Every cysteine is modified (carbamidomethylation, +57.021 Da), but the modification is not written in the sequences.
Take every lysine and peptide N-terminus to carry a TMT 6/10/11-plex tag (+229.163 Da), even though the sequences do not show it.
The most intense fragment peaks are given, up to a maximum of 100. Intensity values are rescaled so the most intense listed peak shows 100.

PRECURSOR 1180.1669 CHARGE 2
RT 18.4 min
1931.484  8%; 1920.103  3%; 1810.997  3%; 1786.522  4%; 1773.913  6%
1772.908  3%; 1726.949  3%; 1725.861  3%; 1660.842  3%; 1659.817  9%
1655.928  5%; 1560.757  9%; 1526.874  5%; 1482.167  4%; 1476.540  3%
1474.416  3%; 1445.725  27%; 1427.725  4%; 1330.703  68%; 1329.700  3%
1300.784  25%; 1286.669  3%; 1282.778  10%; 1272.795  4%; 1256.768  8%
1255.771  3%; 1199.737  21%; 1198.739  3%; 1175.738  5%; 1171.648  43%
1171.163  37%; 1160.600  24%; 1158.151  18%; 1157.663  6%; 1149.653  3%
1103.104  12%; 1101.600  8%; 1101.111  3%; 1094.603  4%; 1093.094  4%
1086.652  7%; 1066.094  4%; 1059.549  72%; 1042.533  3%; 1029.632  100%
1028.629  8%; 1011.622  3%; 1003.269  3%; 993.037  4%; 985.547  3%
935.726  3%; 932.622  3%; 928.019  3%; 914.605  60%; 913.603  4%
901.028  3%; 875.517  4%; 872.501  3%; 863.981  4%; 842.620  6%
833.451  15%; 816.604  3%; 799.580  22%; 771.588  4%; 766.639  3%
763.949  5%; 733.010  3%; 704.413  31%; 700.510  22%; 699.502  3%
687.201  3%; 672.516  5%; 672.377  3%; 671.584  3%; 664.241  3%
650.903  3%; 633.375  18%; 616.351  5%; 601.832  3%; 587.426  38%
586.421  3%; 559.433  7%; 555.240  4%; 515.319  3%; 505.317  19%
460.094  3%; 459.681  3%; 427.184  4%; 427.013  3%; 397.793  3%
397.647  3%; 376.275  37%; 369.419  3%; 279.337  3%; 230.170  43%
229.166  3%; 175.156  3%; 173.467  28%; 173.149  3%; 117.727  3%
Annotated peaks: y1 at 376.275; y2 at 505.317; y3 at 633.375; y4 at 704.413; y5 at 833.451; y7 at 1059.549; y8 at 1160.600; y10 at 1330.703; y11 at 1445.725; y12 at 1560.757; y13 at 1659.817; y14 at 1772.908; b1 at 587.426; b2 at 700.510; b3 at 799.580; b4 at 914.605; b5 at 1029.632; b6 at 1086.652; b7 at 1199.737; b8 at 1300.784; b8(2+) at 650.903; b10 at 1526.874; b10(2+) at 763.949; b11 at 1655.928; b12 at 1726.949; b12(2+) at 863.981; b13(2+) at 928.019; y3-NH3 at 616.351; y7-NH3 at 1042.533; y11-H2O at 1427.725; b5-H2O at 1011.622; b8-H2O at 1282.778; a1 at 559.433; a2 at 672.516; a3 at 771.588; a8 at 1272.795; p-H2O(2+) at 1171.163; p-NH3(2+) at 1171.648; PEEA internal at 427.184; PEEAQ internal at 555.240; tag ion at 230.170; y14 isotope at 1773.913
Proposed sequence: KLVDDGLTPEEAQEK
Est. probability: 99%
Modifications: only the fixed ones; Matched intensity: 76%; Backbone bonds with an ion: 13 of 14; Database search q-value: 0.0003; From protein: Putative fatty acid binding protein (CTHT_0038410, G0S8K5); Location: 64-78; Neutral mass: 2358.319 Da; Residues the ladder does not order: P9-E10

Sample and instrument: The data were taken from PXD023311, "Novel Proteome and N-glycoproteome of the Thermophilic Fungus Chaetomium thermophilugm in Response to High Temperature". Sample source (organism): Thermochaetoides thermophila. Sample conditions: strain: CGMCC 3.17990; material: mycelium; medium: CCM medium; time: 3 days growth; temperature: 30, 50 and 55 °C mixed in one TMT set; fraction: 6. enzyme=trypsin. Instrument used: Q Exactive Plus. Fragmentation used: HCD.